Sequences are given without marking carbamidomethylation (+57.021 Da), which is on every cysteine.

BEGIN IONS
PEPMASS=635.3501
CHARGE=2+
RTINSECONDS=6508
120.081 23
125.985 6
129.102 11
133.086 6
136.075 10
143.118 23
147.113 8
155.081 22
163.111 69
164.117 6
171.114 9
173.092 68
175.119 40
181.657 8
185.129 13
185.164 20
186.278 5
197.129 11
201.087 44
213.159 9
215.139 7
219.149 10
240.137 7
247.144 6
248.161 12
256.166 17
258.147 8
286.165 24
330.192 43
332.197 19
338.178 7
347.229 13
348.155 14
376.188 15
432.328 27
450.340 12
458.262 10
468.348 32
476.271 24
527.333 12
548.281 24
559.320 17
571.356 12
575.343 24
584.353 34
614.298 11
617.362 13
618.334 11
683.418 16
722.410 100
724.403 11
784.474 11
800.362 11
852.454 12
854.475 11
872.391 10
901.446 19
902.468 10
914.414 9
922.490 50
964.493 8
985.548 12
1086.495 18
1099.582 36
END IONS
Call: AVGGGGSTVGPAALR
Probability: 0.99
Also possible: n/a
Modifications: none
Molecular formula: C53H92N18O18
Precursor mass error: +1.5 ppm
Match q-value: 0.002
Taxon: Mycobacterium tuberculosis
Observed mass: 1268.686 Da
Residues whose order the peaks leave open: A1-V2, G5-S7, P11-L14
Fragment annotation:
143.118 → a2
171.114 → b2
175.119 → y1
527.333 → y5
584.353 → y6
683.418 → y7
784.474 → y8
854.475 → y9-NH3
964.493 → b13-H2O
985.548 → y11
1099.582 → y13

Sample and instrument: Species sampled: Mycobacterium tuberculosis H37Rv. Proteins were proteolysed with trypsin. Data were collected on Orbitrap Eclipse.